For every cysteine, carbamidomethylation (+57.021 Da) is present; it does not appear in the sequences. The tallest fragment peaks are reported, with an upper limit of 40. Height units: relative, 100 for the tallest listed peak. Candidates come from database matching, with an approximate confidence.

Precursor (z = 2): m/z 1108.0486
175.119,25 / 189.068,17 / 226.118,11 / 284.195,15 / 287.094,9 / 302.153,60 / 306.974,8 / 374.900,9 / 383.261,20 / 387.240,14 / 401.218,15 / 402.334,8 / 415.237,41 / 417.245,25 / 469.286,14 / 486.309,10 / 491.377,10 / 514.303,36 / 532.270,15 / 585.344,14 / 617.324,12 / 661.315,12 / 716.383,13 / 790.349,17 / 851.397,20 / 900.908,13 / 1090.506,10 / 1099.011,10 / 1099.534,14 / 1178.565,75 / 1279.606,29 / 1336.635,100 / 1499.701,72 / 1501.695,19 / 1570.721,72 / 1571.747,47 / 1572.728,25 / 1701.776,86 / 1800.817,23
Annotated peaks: 175.12: y1 +R, 417.25: y3 +IE, 532.27: y4 +D, 661.32: y5 +E, 790.35: y6 +E, 1178.57: y9 +PYK, 1279.61: y10 +T, 1336.64: y11 +G, 1499.70: y12 +Y, 1570.72: y13 +A, 1701.78: y14 +M, 851.40: y14 2+, 1800.82: y15 +V, 189.07: b2 +MG, 302.15: b3 +L, 415.24: b4 +L, 514.30: b5 +V, 716.38: b7 +MA, 387.24: a4, 486.31: a5, 1099.53: p-NH3 2+, 284.20: int. GLL
Potential peptides:
1. MGLLVMAYGTPYKEEDIER 90%
Elemental formula: C98H155N23O31S2
Calculated mass: 2214.0701 Da
Precursor mass error: +5.7 ppm
Matched intensity: 76%
Species: Bacillus atrophaeus

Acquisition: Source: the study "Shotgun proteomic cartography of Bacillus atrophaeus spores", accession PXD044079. The sample was prepared from Bacillus atrophaeus ATCC 9372. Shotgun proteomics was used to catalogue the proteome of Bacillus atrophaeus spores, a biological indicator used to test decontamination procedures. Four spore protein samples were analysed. Experimental condition: strain: ATCC 9372; material: spores; extract: SDS-PAGE single band, trypsin digest. The digesting enzyme was trypsin. Acquisition was done on Q Exactive HF.